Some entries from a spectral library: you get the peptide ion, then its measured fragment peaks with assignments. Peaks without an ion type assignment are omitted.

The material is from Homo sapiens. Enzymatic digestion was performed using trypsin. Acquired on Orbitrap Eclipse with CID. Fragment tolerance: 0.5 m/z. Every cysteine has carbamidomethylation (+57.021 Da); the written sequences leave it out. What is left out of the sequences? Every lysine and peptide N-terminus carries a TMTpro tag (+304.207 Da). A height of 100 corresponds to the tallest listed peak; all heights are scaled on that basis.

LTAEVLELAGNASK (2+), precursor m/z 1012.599
780.48 (100.0) "y5"
1244.77 (95.8) "b9"
851.53 (88.3) "y6"
1060.65 (81.4) "b7"
1173.74 (78.3) "b8"
818.55 (60.6) "b5"
964.64 (59.8) "y7"
931.62 (55.7) "b6"
1206.73 (53.8) "y9"
1093.73 (45.2) "y8"
1606.95 (35.4) "y13"
451.36 (35.1) "y1"
538.39 (35.0) "y2"
719.48 (34.9) "b4"
1486.88 (30.3) "b12"
1573.92 (25.9) "b13"
1245.75 (24.2) "b9 M+1"
723.49 (22.4) "y4"
1415.82 (21.3) "b11"
418.31 (20.9) "b1"
1305.82 (20.0) "y10"
609.41 (18.8) "y3"
1301.76 (18.6) "b10"
1174.73 (17.7) "b8 M+1"
1434.82 (17.4) "y11"
1505.86 (17.0) "y12"
852.53 (16.0) "y6 M+1"
913.59 (15.3) "b6-H2O"
932.57 (14.7) "b6 M+1"
590.42 (14.3) "b3"
781.56 (14.2) "y5 M+1"
1306.66 (14.0) "y10 M+1"
1061.61 (12.8) "b7 M+1"
519.38 (12.2) "b2"
834.53 (12.0) "y6-NH3"
1207.75 (11.6) "y9 M+1"
Conf.: near certain